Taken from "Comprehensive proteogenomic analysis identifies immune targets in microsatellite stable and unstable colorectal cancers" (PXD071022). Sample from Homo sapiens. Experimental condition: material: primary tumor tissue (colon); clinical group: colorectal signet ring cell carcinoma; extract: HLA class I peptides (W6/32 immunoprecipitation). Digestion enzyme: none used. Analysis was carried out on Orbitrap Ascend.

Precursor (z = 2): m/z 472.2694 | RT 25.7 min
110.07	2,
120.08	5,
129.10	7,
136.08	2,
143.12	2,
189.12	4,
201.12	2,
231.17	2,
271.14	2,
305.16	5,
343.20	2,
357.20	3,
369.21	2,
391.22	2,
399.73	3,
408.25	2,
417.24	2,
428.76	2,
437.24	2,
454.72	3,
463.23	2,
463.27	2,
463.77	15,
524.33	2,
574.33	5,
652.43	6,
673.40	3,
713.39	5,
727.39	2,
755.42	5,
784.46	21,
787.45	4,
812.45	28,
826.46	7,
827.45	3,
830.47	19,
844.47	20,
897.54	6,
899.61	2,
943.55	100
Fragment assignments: 844.47 y8, 826.46 b8, 129.10 a2, 755.42 b7, 574.33 y5, 787.45 y7, 189.12 y2, 673.40 y6, 827.45 y8-NH3, 271.14 b3, 369.21 b7-H2O++
What it could be: {"VGNVRQTAV": "99%"}
Molecular formula: C39H70N14O13 | Calculated monoisotopic mass: 942.5247 Da | Mass error: -0.5 ppm | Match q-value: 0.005 | Taxon: Homo sapiens | Order not fixed by the main ion series: R5-T7